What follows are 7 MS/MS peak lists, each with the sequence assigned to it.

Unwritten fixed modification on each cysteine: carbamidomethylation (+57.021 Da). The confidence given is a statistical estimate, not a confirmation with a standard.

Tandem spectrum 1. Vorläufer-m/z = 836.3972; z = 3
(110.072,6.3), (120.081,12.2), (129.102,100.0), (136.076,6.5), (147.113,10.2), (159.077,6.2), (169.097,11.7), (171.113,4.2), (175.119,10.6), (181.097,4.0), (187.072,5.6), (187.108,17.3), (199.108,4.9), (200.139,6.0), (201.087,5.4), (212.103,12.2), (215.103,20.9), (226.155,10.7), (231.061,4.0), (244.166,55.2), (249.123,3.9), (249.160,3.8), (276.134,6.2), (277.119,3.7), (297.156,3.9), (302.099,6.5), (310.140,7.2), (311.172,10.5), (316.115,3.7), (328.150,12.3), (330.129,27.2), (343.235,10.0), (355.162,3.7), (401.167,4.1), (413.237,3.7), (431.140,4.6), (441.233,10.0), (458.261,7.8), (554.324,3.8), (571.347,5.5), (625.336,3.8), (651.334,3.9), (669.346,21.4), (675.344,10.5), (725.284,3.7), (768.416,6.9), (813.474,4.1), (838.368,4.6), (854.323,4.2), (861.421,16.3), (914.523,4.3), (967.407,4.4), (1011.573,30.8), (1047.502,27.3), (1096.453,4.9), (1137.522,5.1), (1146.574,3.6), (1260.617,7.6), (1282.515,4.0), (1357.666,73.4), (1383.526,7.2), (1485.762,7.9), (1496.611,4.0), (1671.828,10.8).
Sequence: VDDAEETENHENIPTEIIDVPK
Probability correct: 0.99
Cleavages seen: 12 of 21
Interpreted peaks: 147.11: y1, 244.17: y2, 343.24: y3, 458.26: y4, 571.35: y5, 813.47: y7, 914.52: y8, 1011.57: y9, 215.10: b2, 330.13: b3, 401.17: b4, 1383.53: b12, 1496.61: b13, 129.10: y1-18, 226.16: y2-18, 441.23: y4-17, 554.32: y5-17, 187.11: a2, 302.10: int(DDA), 310.14: int(PTE-18), 316.12: int(DAE), 328.15: int(PTE), 431.14: int(DDAE), 669.35: int(PTEIID), 110.07: H immonium

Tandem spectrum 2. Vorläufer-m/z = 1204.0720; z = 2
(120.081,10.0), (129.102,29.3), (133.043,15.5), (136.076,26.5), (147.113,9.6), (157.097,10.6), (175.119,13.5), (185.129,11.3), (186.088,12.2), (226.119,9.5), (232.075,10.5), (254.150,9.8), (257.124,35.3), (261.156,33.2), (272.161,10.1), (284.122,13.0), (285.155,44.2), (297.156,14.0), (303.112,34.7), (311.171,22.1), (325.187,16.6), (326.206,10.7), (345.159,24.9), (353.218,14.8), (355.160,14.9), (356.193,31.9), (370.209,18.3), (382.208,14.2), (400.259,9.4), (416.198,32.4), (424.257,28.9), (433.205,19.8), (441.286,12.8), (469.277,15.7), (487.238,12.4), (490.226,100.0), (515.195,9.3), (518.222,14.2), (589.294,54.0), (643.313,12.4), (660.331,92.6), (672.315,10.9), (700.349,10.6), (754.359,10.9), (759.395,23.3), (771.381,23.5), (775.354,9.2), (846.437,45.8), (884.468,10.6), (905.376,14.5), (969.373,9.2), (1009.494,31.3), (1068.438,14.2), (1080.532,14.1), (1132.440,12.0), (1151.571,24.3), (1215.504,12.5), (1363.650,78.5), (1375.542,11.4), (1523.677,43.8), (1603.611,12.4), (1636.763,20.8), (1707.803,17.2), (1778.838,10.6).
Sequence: VGQALCAALCPDAAYSVAVGGDNK
Probability correct: 0.99
Cleavages seen: 20 of 23
Interpreted peaks: 147.11: y1, 261.16: y2, 433.21: y4, 490.23: y5, 589.29: y6, 660.33: y7, 759.40: y8, 846.44: y9, 1009.49: y10, 1080.53: y11, 1151.57: y12, 1363.65: y14, 1523.68: y15, 1636.76: y16, 1707.80: y17, 1778.84: y18, 157.10: b2, 285.16: b3, 356.19: b4, 469.28: b5, 700.35: b7, 771.38: b8, 884.47: b9, 754.36: b8-17, 129.10: a2, 185.13: int(AL), 186.09: int(GQ), 232.08: int(CA), 257.12: int(GQA), 284.12: int(PDA), 303.11: int(CAA), 345.16: int(ALC), 355.16: int(PDAA), 370.21: int(GQAL), 416.20: int(ALCA), 518.22: int(PDAAY), 133.04: C(cam) immonium, 136.08: Y immonium

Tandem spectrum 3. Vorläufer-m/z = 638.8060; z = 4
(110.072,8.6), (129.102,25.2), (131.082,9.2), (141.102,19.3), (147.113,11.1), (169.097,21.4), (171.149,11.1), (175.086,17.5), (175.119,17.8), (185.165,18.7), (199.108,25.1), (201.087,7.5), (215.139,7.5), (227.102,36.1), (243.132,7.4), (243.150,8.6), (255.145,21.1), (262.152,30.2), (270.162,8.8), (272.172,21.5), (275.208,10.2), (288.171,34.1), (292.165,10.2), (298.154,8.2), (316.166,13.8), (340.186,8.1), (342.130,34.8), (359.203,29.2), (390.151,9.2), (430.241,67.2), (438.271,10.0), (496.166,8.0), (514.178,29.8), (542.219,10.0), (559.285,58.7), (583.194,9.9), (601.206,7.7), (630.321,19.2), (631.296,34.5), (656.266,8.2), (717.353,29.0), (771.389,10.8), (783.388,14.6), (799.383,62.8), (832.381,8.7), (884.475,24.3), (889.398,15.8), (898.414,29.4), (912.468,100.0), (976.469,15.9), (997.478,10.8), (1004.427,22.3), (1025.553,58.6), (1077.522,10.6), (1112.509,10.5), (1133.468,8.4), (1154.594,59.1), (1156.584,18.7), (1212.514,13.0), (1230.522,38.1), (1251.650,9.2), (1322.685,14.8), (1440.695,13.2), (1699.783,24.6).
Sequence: LQHHDPALLEPAPEDGDSAEASPR
Probability correct: 0.99
Cleavages seen: 18 of 23
Interpreted peaks: 175.12: y1, 272.17: y2, 359.20: y3, 430.24: y4, 559.29: y5, 630.32: y6, 717.35: y7, 832.38: y8, 889.40: y9, 1004.43: y10, 1133.47: y11, 1230.52: y12, 631.30: b5, 799.38: b7, 912.47: b8, 1025.55: b9, 1154.59: b10, 1251.65: b11, 1322.69: b12, 255.15: y2-17, 1212.51: y12-18, 771.39: a7, 884.48: a8, 141.10: int(PA-28), 169.10: int(PA), 199.11: int(EP-28), 201.09: int(AE), 215.14: int(LE-28), 227.10: int(EP), 243.13: int(LE), 340.19: int(LEP), 342.13: int(PED), 390.15: int(HHD), 514.18: int(PEDGD), 601.21: int(PEDGDS), 110.07: H immonium

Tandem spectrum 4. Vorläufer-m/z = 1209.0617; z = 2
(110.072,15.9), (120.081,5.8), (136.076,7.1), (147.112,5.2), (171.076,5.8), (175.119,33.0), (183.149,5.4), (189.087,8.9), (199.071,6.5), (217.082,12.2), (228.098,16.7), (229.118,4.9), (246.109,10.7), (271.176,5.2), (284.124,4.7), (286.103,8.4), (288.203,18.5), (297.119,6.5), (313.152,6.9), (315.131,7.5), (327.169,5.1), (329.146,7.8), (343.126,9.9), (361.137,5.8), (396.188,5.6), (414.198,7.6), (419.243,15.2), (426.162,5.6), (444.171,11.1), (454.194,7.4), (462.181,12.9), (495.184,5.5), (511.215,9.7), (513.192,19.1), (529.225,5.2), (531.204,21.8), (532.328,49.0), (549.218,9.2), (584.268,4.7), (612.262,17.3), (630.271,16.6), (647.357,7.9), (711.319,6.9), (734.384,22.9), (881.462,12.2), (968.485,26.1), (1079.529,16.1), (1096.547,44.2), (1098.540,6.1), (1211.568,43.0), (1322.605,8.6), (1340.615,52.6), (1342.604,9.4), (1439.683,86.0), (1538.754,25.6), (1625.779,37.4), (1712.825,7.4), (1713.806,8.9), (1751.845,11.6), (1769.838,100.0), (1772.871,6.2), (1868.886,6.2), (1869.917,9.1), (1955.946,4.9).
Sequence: DTSGTSVGSSVVEDQSFSDLMLR
Probability correct: 0.99
Cleavages seen: 20 of 22
Interpreted peaks: 175.12: y1, 288.20: y2, 419.24: y3, 532.33: y4, 647.36: y5, 734.38: y6, 881.46: y7, 968.49: y8, 1096.55: y9, 1211.57: y10, 1340.62: y11, 1439.68: y12, 1538.75: y13, 1625.78: y14, 1712.83: y15, 1769.84: y16, 1868.89: y17, 1955.95: y18, 217.08: b2, 361.14: b4, 462.18: b5, 549.22: b6, 271.18: y2-17, 1079.53: y9-17, 1322.61: y11-18, 1751.85: y16-18, 199.07: b2-18, 286.10: b3-18, 343.13: b4-18, 444.17: b5-18, 531.20: b6-18, 630.27: b7-18, 189.09: a2, 228.10: int(TSG-18), 229.12: int(VE), 246.11: int(TSG), 120.08: F immonium

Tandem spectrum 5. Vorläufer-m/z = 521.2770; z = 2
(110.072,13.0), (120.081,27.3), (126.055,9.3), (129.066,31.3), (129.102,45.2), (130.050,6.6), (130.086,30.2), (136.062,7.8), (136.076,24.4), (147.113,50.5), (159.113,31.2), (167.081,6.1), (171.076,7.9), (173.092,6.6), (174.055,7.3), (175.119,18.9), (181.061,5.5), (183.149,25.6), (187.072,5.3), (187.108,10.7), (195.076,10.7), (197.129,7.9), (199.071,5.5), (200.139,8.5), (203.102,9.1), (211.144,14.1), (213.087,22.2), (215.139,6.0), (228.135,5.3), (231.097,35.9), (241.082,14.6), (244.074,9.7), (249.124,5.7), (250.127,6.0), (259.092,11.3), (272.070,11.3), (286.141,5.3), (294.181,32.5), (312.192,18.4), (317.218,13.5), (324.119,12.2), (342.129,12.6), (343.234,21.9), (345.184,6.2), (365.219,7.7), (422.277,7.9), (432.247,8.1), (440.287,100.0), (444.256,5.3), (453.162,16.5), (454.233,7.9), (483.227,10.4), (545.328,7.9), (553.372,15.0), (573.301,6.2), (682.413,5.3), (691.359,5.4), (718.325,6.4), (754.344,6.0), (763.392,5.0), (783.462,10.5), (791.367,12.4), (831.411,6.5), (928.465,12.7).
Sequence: EETELPPVK
Probability correct: 0.99
Cleavages seen: 6 of 8
Interpreted peaks: 147.11: y1, 343.23: y3, 440.29: y4, 553.37: y5, 682.41: y6, 783.46: y7, 259.09: b2, 129.10: y1-18, 130.09: y1-17, 422.28: y4-18, 241.08: b2-18, 342.13: b3-18, 231.10: a2, 294.18: int(PPV)

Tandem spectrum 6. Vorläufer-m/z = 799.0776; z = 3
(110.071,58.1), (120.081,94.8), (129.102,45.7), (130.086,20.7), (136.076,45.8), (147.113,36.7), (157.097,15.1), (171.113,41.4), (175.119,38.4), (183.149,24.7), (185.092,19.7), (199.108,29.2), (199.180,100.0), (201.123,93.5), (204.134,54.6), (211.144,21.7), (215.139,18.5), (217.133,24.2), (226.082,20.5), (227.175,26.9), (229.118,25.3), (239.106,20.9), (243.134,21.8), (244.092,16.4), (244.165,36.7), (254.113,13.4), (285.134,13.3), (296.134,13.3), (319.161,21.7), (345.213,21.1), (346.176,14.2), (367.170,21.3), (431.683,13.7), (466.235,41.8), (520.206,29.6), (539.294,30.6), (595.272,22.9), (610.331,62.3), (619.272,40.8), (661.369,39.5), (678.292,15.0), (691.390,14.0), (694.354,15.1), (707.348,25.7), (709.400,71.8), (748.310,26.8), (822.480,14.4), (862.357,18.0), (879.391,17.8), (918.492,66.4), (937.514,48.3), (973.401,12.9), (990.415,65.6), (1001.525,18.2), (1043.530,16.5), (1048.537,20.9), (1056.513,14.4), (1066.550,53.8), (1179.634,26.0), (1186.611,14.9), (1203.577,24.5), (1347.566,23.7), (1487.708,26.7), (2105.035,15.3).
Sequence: LLPSSTM[Oxidation]VENQLEDIVAGHTPK
Probability correct: 0.99
Cleavages seen: 11 of 21
Interpreted peaks: 147.11: y1, 244.17: y2, 345.21: y3, 539.29: y5, 610.33: y6, 709.40: y7, 822.48: y8, 937.51: y9, 1066.55: y10, 1179.63: y11, 227.18: b2, 129.10: y1-18, 130.09: y1-17, 691.39: y7-18, 1048.54: y10-18, 2105.04: y20-64, 199.18: a2, 296.13: int(GHT), 367.17: int(AGHT), 520.21: int(PSSTM[Oxidation]), 619.27: int(PSSTM[Oxidation]V), 110.07: H immonium

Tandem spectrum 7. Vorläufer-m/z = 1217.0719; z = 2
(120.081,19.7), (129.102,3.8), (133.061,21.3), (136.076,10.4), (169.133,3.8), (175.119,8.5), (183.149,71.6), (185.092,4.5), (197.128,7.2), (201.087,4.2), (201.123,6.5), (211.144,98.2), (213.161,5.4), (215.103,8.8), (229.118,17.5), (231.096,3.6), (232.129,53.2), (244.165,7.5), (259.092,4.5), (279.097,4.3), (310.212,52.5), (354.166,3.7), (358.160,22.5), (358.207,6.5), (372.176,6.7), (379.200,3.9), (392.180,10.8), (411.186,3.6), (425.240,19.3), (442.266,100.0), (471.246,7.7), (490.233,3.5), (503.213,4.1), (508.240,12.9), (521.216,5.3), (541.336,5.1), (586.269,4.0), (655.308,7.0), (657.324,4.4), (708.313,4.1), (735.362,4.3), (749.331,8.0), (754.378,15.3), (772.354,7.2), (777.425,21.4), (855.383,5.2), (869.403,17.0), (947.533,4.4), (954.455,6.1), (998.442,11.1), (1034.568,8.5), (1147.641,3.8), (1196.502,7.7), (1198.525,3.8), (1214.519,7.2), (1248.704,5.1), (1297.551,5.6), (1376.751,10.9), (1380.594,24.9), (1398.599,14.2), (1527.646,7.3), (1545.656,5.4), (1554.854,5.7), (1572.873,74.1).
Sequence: AEPPPSEFVDESETTEFVPIVN
Probability correct: 0.90
Cleavages seen: 9 of 21
Interpreted peaks: 133.06: y1, 232.13: y2, 442.27: y4, 541.34: y5, 201.09: b2, 708.31: b7, 855.38: b8, 954.46: b9, 1198.53: b11, 215.10: y2-17, 425.24: y4-17, 310.21: int(VPI), 379.20: int(PPPS), 411.19: int(PPSE), 508.24: int(PPPSE), 655.31: int(PPPSEF), 657.32: int(PPSEFV), 120.08: F immonium

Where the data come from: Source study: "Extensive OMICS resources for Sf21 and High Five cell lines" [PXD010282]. Organisms in this study: Spodoptera frugiperda and Trichoplusia ni. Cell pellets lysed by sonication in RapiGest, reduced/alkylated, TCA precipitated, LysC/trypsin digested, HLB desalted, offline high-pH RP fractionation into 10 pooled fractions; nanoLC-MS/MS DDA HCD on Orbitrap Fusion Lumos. Cleaved with trypsin. Fragment peaks have been charge-reduced to 1+ wherever their charge could be determined.